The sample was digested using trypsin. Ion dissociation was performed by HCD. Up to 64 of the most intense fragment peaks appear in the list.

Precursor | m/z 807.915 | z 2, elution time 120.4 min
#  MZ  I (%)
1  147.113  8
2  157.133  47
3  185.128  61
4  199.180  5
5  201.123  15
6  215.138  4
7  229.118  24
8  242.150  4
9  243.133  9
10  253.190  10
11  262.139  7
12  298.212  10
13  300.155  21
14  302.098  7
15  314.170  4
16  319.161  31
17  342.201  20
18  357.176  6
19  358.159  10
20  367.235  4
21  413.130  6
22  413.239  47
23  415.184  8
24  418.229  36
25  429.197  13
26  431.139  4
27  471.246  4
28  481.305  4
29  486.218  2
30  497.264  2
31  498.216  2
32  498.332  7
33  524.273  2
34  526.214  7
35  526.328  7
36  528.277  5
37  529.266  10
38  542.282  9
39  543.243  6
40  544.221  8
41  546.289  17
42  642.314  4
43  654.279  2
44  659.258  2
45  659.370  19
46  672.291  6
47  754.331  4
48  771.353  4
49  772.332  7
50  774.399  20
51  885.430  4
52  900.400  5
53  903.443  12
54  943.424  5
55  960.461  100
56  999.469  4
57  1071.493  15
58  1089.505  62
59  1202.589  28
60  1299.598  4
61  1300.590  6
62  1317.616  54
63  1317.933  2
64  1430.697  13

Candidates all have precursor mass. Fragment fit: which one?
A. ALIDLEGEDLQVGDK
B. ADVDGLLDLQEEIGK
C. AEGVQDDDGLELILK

Answer: A
Matched b and y ions by option: 17 for A, 1 for B and 2 for C.

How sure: 99%
Identified fragments: 147.113: y1; 157.133: a2; 185.128: b2; 201.123: int ID-28; 215.138: int LE-28; 229.118: int ID; 242.150: int LQ; 243.133: int LE; 262.139: y2; 298.212: b3; 300.155: int LEG; 302.098: int GED; 319.161: y3; 342.201: int LID; 357.176: int DLQ; 358.159: int DLE; 413.239: b4; 415.184: int DLEG; 418.229: y4; 429.197: int LEGE; 431.139: int EGED; 471.246: int IDLE; 486.218: int EDLQ; 498.332: a5; 526.328: b5; 528.277: y5-18; 529.266: y5-17; 546.289: y5; 659.370: y6; 774.399: y7; 885.430: y8-18; 903.443: y8; 960.461: y9; 1071.493: y10-18; 1089.505: y10; 1202.589: y11; 1299.598: y12-18; 1300.590: y12-17; 1317.616: y12; 1430.697: y13